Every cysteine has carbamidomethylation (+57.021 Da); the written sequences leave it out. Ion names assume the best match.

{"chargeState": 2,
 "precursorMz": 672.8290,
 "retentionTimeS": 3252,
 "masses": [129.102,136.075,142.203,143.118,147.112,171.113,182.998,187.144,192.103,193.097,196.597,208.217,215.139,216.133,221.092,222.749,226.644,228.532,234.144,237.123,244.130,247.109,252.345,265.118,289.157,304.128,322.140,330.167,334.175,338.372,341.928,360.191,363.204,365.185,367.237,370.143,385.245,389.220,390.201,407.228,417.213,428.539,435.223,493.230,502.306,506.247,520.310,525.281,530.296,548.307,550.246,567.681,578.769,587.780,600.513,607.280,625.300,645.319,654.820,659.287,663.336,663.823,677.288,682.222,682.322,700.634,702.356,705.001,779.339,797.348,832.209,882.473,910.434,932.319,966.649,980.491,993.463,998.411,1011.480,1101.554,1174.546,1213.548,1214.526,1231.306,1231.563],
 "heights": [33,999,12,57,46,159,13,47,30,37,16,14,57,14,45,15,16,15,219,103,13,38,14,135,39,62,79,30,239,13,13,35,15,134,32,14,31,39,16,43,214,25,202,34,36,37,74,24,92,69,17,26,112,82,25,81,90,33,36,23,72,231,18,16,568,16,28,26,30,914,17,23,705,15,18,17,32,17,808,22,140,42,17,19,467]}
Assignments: y1 = 147.112, y2 = 234.144, y3 = 365.185, y5 = 625.300, y6 = 682.322, y7 = 797.348, y8 = 910.434, y9 = 1011.480, y9 2+ = 506.247, y10 = 1174.546, y10 2+ = 587.780, y11 = 1231.563, b2 = 171.113, b3 = 334.175, b4 = 435.223, b5 = 548.307, b6 = 663.336, y1-H2O = 129.102, y2-H2O = 216.133, y7-H2O = 779.339, y9-H2O = 993.463, y10-H2O 2+ = 578.769, y11-H2O = 1213.548, b4-H2O = 417.213, b5-H2O = 530.296, b6-H2O = 645.319, a2 = 143.118, a4 = 407.228, a5 = 520.310, precursor-H2O 2+ = 663.823, int(TL-CO) = 187.144, int(GY-CO) = 193.097, int(TL) = 215.139, int(GY) = 221.092, int(YT-CO) = 237.123, int(YT-H2O) = 247.109, int(YT) = 265.118, int(GYT-H2O) = 304.128, int(GYT) = 322.140, int(TLD) = 330.167, int(YTLD) = 493.230, Y immonium = 136.075
Match: LGYTLDGPYMSK
Confidence in the match: almost certain, 99%
Close rivals: none
Elemental formula: C61H93N13O19S | Calculated monoisotopic mass: 1343.6431 Da | Precursor mass error: +0.2 ppm | Protein match: Elongator complex protein 3 (elp3, O14023) | Residues: 531-542 | Protein's organism: Schizosaccharomyces pombe | Order not fixed by the main ion series: P8-Y9

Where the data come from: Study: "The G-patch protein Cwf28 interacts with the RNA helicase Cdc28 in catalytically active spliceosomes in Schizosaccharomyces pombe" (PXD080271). Origin (species): Schizosaccharomyces pombe. The peptides result from digestion with trypsin. Acquisition details: instrument LTQ Orbitrap Elite, fragmentation HCD.